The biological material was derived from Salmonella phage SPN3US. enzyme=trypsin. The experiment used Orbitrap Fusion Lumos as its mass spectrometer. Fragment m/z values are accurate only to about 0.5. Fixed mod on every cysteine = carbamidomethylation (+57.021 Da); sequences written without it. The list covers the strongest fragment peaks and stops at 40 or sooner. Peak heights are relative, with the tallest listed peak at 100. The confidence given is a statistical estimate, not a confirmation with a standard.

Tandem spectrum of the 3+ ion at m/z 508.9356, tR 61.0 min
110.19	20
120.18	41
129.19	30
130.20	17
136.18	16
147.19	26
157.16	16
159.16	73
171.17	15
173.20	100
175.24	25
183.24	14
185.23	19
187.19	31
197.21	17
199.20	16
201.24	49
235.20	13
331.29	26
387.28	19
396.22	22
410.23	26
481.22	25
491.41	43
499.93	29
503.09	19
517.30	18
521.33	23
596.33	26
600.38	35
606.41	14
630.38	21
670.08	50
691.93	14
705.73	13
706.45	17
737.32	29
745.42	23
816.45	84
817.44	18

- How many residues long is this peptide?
  15 amino acid residues.

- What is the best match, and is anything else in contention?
  SVFGALNVHGPDGVR (very strong, 99%)

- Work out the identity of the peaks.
  175.24  y1
331.29  y3
600.38  y6
737.32  y7
596.33  y12^2
670.08  y13^2
187.19  b2
157.16  y1-H2O
159.16  a2
503.09  precursor-H2O^3
110.19  imm H
120.18  imm F